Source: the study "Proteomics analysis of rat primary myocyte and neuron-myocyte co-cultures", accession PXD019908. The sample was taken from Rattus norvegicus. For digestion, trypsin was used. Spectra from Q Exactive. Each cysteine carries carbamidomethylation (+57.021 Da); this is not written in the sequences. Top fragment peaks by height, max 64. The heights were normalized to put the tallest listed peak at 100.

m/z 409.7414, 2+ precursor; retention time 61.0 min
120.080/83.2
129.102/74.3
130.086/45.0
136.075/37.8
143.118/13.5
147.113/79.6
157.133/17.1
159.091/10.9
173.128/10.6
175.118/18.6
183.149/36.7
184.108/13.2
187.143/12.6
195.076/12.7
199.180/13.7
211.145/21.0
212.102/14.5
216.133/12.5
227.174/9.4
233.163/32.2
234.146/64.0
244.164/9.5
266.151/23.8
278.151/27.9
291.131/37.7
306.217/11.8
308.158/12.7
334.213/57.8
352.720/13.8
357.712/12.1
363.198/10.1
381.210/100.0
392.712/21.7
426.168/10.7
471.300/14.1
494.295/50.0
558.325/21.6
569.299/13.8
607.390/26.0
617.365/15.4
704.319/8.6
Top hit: NPIIFSK
Probability: 99%
Modified residues: none; Formula: C39H63N9O10; Monoisotopic mass: 817.4698 Da; Mass error: -1.9 ppm; Explained intensity: 61%; Bonds covered: 6 of 6; From protein: Oxaloacetate tautomerase Fahd2a, mitochondrial (Fahd2a, B2RYW9); Position in protein: 129-135; Taxon: Rattus norvegicus; Neutral mass: 817.468 Da; Residues the ladder does not order: none
Peak annotations:
| m/z | ion |
|---|---|
| 120.080 | F immonium |
| 129.102 | y1-H2O |
| 130.086 | y1-NH3 |
| 147.113 | y1 |
| 183.149 | internal-PI-CO |
| 184.108 | a2 |
| 195.076 | b2-NH3 |
| 199.180 | internal-II-CO |
| 211.145 | internal-PI |
| 212.102 | b2 |
| 216.133 | y2-H2O |
| 227.174 | internal-II |
| 234.146 | y2 |
| 308.158 | b3-NH3 |
| 352.720 | y6²⁺ |
| 363.198 | y3-H2O |
| 381.210 | y3 |
| 494.295 | y4 |
| 558.325 | internal-PIIFS |